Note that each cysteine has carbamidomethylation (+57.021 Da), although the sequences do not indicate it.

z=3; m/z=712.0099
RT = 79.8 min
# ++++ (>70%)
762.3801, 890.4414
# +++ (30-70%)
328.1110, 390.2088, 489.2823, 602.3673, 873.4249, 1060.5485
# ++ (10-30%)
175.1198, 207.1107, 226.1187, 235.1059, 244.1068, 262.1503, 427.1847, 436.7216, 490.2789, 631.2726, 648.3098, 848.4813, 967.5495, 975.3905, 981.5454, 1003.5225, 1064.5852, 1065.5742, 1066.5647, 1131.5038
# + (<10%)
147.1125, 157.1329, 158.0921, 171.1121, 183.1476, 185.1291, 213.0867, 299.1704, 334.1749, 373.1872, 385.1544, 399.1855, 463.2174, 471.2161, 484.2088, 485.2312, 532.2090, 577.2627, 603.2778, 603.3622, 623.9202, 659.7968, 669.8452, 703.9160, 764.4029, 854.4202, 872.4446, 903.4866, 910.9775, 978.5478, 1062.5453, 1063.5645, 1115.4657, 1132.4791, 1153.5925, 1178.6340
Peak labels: 175.1198 -> y1; 262.1503 -> y2; 390.2088 -> y3; 489.2823 -> y4; 602.3673 -> y5; 762.3801 -> y6; 890.4414 -> y7; 1003.5225 -> y8; 1060.5485 -> y9; 235.1059 -> b2; 334.1749 -> b3; 463.2174 -> b4; 577.2627 -> b5; 648.3098 -> b6; 975.3905 -> b9; 1131.5038 -> b11; 158.0921 -> y1-NH3; 373.1872 -> y3-NH3; 872.4446 -> y7-H2O; 873.4249 -> y7-NH3; 436.7216 -> y7-H2O^2; 631.2726 -> b6-NH3; 207.1107 -> a2; 171.1121 -> int. AV; 213.0867 -> int. PD; 299.1704 -> int. GIQ; 328.1110 -> int. PDD; 427.1847 -> int. PDDV
Proposed sequence: YAVENAPDDVGIQCLVQSR
Confidence: confident
Formula: C90H144N26O32S; Theoretical neutral mass: 2133.0161 Da; Error: -3.8 ppm; Intensity explained: 70%; Backbone bonds with an ion: 15 of 18; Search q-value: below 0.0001; From protein: 2-isopropylmalate synthase 2, mitochondrial (LEU9, Q12166); Protein positions: 115-133; Protein's organism: Saccharomyces cerevisiae; Residues the ladder does not order: Y1-A2, P7-D9

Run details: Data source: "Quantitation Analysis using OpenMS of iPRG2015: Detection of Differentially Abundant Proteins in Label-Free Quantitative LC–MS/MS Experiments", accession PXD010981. The sample is from Saccharomyces cerevisiae. The digestion used trypsin. Spectra were recorded on Q Exactive using HCD fragmentation.